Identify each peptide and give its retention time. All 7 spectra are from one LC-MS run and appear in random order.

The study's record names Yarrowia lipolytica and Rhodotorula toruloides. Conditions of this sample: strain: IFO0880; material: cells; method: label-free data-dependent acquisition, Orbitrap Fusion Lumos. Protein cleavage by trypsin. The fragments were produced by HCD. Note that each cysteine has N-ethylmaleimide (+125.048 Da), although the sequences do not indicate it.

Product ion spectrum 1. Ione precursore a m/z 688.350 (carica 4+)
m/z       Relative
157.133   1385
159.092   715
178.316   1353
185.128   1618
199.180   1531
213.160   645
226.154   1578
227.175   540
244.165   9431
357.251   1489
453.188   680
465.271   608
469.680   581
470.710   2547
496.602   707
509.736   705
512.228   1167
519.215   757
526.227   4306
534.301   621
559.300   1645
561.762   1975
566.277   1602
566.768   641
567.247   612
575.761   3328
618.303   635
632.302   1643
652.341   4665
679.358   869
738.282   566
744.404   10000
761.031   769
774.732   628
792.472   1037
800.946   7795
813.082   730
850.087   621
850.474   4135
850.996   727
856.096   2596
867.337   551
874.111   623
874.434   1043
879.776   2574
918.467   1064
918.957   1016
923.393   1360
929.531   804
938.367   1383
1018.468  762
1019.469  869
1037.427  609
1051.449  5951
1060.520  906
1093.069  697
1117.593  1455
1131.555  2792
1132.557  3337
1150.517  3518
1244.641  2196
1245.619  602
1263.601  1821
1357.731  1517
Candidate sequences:
- IAEN[+0.9840]HGADGGQVLIAWGMHGGHAIIPK (confidence 90%)
Matched peaks:
244.165	y2
357.251	y3
792.472	y8
929.531	y9
465.271	y9^2
1117.593	y11
559.300	y11^2
652.341	y12^2
744.404	y14^2
496.602	y14^3
800.946	y15^2
534.301	y15^3
850.474	y16^2
1093.069	y22^2
774.732	y23^3
813.082	y24^3
856.096	y25^3
879.776	y26^3
185.128	b2
923.393	b10
1051.449	b11
526.227	b11^2
1150.517	b12
575.761	b12^2
1263.601	b13
632.302	b13^2
761.031	b23^3
226.154	y2-18
679.358	y13-17^2
453.188	b10-18^2
567.247	b12-17^2
1245.619	b25-17^2
157.133	a2
199.180	internal LI-28
213.160	internal VL
227.175	internal LI
159.092	Imm-W
Elution time: 67.7 minutes

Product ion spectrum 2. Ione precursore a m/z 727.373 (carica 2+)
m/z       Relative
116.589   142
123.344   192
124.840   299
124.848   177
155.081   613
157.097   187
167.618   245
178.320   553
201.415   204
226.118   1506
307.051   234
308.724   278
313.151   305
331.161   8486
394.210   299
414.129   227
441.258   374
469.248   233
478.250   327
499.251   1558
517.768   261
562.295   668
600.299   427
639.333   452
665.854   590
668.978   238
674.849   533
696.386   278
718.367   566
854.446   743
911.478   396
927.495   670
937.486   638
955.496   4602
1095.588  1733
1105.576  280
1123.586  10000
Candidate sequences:
- VGRQPSASATPAPGAS (confidence 99%)
Matched peaks:
331.161	y4
499.251	y6
600.299	y7
157.097	b2
441.258	b4
854.446	b9
955.496	b10
478.250	b10^2
1123.586	b12
562.295	b12^2
639.333	b14^2
674.849	b15^2
313.151	y4-18
937.486	b10-18
469.248	b10-18^2
517.768	b11-18^2
1105.576	b12-18
927.495	a10
1095.588	a12
718.367	prec-18^2
155.081	internal PG
226.118	internal QP
394.210	internal PAPGA
Elution time: 22.0 minutes

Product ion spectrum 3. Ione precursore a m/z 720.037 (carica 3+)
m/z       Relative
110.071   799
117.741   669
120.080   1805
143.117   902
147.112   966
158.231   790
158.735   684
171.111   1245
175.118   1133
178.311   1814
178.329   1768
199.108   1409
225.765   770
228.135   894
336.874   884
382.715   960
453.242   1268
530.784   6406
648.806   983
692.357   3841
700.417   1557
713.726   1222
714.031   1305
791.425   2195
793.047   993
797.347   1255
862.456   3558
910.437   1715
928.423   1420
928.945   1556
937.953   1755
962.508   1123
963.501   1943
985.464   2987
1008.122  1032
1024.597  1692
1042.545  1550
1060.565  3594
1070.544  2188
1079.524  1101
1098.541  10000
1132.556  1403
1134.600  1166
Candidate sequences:
- GLLN[+0.9840]ERDEGLPTAVTNATSAK (confidence 90%)
Matched peaks:
147.112	y1
692.357	y7
791.425	y8
862.456	y9
963.501	y10
1060.565	y11
530.784	y11^2
937.953	y18^2
171.111	b2
928.423	b8
985.464	b9
1098.541	b10
1042.545	y11-18
928.945	y18-18^2
910.437	b8-18
143.117	a2
1070.544	a10
714.031	prec-18^3
199.108	internal PT
Elution time: 61.2 minutes

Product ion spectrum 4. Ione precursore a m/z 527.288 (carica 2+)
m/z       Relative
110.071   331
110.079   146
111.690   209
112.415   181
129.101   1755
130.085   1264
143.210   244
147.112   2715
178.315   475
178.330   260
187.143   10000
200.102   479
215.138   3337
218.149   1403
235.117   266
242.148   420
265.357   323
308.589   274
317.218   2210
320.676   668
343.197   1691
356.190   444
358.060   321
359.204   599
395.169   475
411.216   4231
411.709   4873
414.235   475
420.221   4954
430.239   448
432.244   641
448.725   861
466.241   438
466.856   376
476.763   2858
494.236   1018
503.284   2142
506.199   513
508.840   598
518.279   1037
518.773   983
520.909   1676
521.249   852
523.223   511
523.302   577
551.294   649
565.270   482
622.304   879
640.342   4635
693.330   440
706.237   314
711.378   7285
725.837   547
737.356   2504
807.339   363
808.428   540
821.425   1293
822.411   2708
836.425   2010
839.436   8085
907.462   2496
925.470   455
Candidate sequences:
- TLQAHADVAK (confidence 99%)
Matched peaks:
147.112	y1
218.149	y2
317.218	y3
432.244	y4
503.284	y5
640.342	y6
320.676	y6^2
711.378	y7
356.190	y7^2
839.436	y8
420.221	y8^2
476.763	y9^2
215.138	b2
343.197	b3
414.235	b4
551.294	b5
737.356	b7
836.425	b8
907.462	b9
129.101	y1-18
130.085	y1-17
821.425	y8-18
822.411	y8-17
411.216	y8-18^2
411.709	y8-17^2
187.143	a2
523.302	a5
808.428	a8
518.279	prec-18^2
518.773	prec-17^2
200.102	internal QA
242.148	internal LQ
395.169	internal AHAD
110.071	Imm-H
Elution time: 17.5 minutes

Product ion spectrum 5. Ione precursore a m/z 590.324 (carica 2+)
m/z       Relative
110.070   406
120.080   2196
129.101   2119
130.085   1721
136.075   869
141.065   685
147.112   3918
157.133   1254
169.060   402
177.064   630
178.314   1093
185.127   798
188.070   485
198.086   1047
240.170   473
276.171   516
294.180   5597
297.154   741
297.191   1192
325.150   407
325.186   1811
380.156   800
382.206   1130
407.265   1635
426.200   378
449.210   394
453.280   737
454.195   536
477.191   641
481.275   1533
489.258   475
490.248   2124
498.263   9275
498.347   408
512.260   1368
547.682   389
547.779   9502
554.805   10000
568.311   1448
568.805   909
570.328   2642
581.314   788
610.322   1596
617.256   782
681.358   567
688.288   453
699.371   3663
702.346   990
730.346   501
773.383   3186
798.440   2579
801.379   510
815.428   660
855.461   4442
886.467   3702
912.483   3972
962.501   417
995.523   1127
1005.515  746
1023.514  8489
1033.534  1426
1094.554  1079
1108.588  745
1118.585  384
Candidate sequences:
- ALT[-18.0106]GGVEYLFK (confidence 90%)
Matched peaks:
147.112	y1
294.180	y2
407.265	y3
570.328	y4
699.371	y5
798.440	y6
855.461	y7
912.483	y8
995.523	y9
498.263	y9^2
554.805	y10^2
185.127	b2
325.186	b4
382.206	b5
481.275	b6
610.322	b7
773.383	b8
886.467	b9
1033.534	b10
129.101	y1-18
130.085	y1-17
276.171	y2-18
681.358	y5-18
489.258	y9-18^2
157.133	a2
240.170	a3
297.191	a4
453.280	a6
581.314	prec-18^2
141.065	internal T[-18.0106]G
198.086	internal T[-18.0106]GG
297.154	internal T[-18.0106]GGV
120.080	Imm-F
136.075	Imm-Y
Elution time: 70.2 minutes

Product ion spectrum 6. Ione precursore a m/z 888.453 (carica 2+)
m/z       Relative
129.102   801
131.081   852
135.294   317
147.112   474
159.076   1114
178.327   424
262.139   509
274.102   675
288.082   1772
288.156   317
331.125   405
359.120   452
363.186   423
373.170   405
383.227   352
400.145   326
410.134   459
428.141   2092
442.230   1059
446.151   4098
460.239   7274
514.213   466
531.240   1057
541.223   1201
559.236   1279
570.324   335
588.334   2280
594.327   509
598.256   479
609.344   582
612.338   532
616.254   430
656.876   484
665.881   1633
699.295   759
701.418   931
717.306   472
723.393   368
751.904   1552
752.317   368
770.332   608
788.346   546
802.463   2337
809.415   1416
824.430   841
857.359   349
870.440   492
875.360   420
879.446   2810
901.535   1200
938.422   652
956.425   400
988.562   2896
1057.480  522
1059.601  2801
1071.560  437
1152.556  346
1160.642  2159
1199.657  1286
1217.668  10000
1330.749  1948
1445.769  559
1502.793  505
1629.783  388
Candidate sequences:
- SADGDIGTASVTLKPTDK (confidence 99%)
Matched peaks:
147.112	y1
262.139	y2
363.186	y3
460.239	y4
588.334	y5
701.418	y6
802.463	y7
901.535	y8
988.562	y9
1059.601	y10
1160.642	y11
1217.668	y12
609.344	y12^2
1330.749	y13
665.881	y13^2
1445.769	y14
723.393	y14^2
1502.793	y15
751.904	y15^2
809.415	y16^2
159.076	b2
274.102	b3
331.125	b4
446.151	b5
559.236	b6
616.254	b7
717.306	b8
788.346	b9
875.360	b10
1629.783	b17
129.102	y1-18
442.230	y4-18
570.324	y5-18
1199.657	y12-18
656.876	y13-18^2
428.141	b5-18
541.223	b6-18
699.295	b8-18
770.332	b9-18
857.359	b10-18
956.425	b11-18
1057.480	b12-18
131.081	a2
531.240	a6
879.446	prec-18^2
288.082	internal DGD
288.156	internal SVT
359.120	internal ADGD
Elution time: 51.4 minutes

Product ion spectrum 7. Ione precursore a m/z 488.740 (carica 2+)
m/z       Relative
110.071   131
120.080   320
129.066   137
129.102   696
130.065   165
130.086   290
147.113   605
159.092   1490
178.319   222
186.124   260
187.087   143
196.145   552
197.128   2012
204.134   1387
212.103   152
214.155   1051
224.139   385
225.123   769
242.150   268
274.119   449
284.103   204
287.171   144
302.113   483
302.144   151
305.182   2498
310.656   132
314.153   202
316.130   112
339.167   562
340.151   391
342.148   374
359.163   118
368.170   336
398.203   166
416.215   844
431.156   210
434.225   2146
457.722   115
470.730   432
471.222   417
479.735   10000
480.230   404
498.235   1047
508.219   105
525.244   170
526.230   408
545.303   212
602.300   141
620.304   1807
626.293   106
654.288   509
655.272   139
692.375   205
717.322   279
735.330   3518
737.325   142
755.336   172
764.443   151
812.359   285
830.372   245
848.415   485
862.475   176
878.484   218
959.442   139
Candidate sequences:
- QLDWETGK (confidence 99%)
Matched peaks:
147.113	y1
204.134	y2
305.182	y3
434.225	y4
620.304	y5
310.656	y5^2
735.330	y6
368.170	y6^2
848.415	y7
242.150	b2
830.372	b7
129.102	y1-18
130.086	y1-17
186.124	y2-18
287.171	y3-18
416.215	y4-18
602.300	y5-18
302.144	y5-17^2
717.322	y6-18
359.163	y6-18^2
224.139	b2-18
225.123	b2-17
339.167	b3-18
340.151	b3-17
525.244	b4-18
526.230	b4-17
654.288	b5-18
655.272	b5-17
755.336	b6-18
812.359	b7-18
214.155	a2
479.735	prec-18^2
480.230	prec-17^2
274.119	internal DW-28
302.113	internal DW
316.130	internal WE
431.156	internal DWE
159.092	Imm-W
Elution time: 53.8 minutes